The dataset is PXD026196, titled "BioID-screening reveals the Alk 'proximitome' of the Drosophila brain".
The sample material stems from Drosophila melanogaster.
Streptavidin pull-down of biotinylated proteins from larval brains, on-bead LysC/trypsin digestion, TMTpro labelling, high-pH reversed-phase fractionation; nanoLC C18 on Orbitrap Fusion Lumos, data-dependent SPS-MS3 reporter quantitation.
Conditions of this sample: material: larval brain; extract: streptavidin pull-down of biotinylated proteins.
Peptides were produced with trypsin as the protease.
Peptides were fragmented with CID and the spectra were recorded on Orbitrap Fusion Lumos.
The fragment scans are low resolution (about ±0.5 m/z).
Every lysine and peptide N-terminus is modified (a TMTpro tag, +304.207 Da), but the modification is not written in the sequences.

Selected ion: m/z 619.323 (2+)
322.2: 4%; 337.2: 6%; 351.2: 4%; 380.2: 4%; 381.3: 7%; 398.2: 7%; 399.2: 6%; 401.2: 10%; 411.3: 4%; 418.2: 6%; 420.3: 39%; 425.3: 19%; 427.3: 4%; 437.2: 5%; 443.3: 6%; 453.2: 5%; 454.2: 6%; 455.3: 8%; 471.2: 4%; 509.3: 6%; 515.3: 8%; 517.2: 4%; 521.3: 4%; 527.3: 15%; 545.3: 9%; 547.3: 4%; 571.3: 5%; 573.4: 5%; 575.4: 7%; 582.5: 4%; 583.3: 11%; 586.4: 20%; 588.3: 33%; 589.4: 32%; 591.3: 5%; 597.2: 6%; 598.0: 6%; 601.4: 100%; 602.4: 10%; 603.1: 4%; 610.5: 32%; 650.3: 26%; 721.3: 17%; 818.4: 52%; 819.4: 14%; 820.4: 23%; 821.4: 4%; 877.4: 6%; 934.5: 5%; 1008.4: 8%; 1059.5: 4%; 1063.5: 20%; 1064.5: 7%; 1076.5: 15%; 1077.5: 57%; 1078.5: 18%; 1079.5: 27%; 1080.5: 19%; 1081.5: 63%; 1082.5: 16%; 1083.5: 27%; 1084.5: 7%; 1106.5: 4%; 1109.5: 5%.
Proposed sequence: DTEAVGGER
ID confidence: 99%
Monoisotopic mass: 1236.6271 Da; Explained intensity: 32%; Bonds covered: 8 of 8; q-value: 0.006; Precursor neutral mass: 1236.631 Da
Interpreted peaks: 418.2 y4, 420.3 b1, 517.2 y5, 521.3 b2, 571.3 y6-NH3, 588.3 y6, 610.5 prec-H2O(2+), 650.3 b3, 721.3 b4, 818.4 y8, 819.4 y8 iso1, 820.4 b5, 821.4 b5 iso1, 877.4 b6, 934.5 b7, 1063.5 b8, 1064.5 b8 iso1